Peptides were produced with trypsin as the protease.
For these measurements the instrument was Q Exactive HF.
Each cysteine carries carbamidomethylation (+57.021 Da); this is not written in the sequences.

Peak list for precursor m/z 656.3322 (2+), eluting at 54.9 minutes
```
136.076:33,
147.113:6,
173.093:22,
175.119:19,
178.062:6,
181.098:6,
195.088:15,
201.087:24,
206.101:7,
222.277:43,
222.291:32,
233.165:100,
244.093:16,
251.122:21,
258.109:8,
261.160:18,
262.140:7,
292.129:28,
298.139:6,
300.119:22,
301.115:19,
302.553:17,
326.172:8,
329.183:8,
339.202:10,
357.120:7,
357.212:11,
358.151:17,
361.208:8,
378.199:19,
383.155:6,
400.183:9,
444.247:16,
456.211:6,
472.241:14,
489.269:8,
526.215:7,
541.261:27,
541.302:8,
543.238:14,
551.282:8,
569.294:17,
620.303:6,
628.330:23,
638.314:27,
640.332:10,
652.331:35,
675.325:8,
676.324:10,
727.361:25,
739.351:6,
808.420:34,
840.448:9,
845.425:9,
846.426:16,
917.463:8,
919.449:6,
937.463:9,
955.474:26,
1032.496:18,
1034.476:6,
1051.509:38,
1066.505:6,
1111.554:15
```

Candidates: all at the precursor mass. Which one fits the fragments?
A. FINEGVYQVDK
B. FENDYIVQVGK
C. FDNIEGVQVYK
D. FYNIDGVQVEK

A, which is FINEGVYQVDK.

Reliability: high
Peak annotations: immonium Y (136.08); y1 (147.11); a2 (233.17); b2 (261.16); y2 (262.14); internal-NEG (301.12); y3 (361.21); internal-NEGV (400.18); y4-NH3 (472.24); y4 (489.27); y5 (652.33); y7 (808.42); y8-H2O (919.45); y8 (937.46); y9-NH3 (1034.48); y9 (1051.51)